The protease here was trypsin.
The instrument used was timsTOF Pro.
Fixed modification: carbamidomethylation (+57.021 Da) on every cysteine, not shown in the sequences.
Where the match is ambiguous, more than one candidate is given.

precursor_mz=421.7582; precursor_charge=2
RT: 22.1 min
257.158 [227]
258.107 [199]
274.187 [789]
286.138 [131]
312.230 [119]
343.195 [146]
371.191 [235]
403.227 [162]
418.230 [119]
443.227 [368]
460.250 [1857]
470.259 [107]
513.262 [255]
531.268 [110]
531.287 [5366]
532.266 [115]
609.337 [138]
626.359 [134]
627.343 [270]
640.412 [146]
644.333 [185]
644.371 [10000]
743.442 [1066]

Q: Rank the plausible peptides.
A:
1. VVLAGEVR - 99%

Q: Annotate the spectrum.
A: 257.158 -> y2-NH3, 258.107 -> int. AGE, 274.187 -> y2, 286.138 -> int. GEV, 312.230 -> b3, 371.191 -> int. LAGE, 403.227 -> y3, 443.227 -> y4-NH3, 460.250 -> y4, 531.287 -> y5, 626.359 -> y6-H2O, 627.343 -> y6-NH3, 644.371 -> y6, 743.442 -> y7

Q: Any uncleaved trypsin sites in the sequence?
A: Count: 0.

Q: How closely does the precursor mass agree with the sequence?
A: Compared with the calculated m/z (421.7584), the error amounts to -0.4 ppm.

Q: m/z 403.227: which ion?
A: m/z 403.227, ion y3, the last 3 residues (EVR), charge 1+.